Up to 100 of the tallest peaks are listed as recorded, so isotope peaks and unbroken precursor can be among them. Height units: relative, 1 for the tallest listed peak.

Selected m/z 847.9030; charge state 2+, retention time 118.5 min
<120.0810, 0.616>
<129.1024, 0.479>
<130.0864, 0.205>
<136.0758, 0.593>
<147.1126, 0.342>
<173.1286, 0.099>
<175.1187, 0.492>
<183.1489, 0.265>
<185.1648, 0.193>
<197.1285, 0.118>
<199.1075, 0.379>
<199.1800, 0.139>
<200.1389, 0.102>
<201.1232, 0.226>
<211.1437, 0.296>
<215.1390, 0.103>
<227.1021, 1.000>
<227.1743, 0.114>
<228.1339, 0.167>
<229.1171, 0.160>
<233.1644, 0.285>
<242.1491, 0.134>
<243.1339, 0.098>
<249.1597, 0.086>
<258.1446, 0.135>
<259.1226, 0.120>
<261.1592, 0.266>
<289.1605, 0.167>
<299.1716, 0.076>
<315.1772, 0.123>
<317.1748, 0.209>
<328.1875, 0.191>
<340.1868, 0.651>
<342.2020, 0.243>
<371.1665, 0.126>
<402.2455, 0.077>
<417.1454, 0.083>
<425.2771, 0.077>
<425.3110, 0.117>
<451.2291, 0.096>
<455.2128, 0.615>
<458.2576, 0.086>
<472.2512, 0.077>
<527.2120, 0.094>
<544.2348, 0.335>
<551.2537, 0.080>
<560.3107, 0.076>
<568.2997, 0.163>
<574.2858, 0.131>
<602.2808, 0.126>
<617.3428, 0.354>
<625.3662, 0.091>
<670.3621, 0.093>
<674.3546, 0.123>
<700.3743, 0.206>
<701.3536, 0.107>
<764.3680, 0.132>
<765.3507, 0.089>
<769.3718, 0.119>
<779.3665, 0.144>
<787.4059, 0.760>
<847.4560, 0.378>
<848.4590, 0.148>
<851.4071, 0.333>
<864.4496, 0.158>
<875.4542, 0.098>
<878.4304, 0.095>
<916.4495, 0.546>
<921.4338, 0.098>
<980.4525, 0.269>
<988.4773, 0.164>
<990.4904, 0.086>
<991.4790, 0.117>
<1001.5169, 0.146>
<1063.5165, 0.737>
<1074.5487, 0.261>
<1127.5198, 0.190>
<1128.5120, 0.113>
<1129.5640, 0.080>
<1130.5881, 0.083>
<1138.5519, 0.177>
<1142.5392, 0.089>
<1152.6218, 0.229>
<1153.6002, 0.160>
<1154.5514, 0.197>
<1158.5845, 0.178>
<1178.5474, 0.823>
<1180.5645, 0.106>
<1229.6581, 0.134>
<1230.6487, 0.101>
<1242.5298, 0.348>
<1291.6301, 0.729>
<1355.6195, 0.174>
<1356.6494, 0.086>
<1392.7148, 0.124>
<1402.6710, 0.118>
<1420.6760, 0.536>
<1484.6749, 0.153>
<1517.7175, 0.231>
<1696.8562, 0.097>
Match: IPELDFESM(+15.99)GGTLGGR
Confidence: secure
Modifications: oxidation on M9
Molecular formula: C72H115N19O26S
Precursor error: -3.9 ppm
Matched intensity: 46%
Backbone bonds with an ion: 12 of 15
Source protein: Putative zinc finger protein (A0A3Q0KMC4)
Position in protein: 318-333
Precursor neutral mass: 1693.791 Da
Order not fixed by the main ion series: I1-P2, G11-T12
Peak identities: y12-64 at 1178.55, y9-64 at 787.41, y11-64 at 1063.52, y13-64 at 1291.63, b3 at 340.19, imm(F) at 120.08, internal PELD at 455.21, y10-64 at 916.45, y14-64 at 1420.68, y1 at 175.12, y7 at 617.34, y12 at 1242.53, y9 at 851.41, b2 at 211.14, y10 at 980.45, a2 at 183.15, y15-64 at 1517.72, y8-64 at 700.37, y11 at 1127.52, y13 at 1355.62, y3 at 289.16, internal LGG at 228.13, b5 at 568.30, y14 at 1484.67, y8 at 764.37, internal PELDF at 602.28, b11-64 at 1128.51, y4 at 402.25, y6 at 560.31

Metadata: Species sampled: Schistosoma mansoni. Protein digestion was performed with trypsin.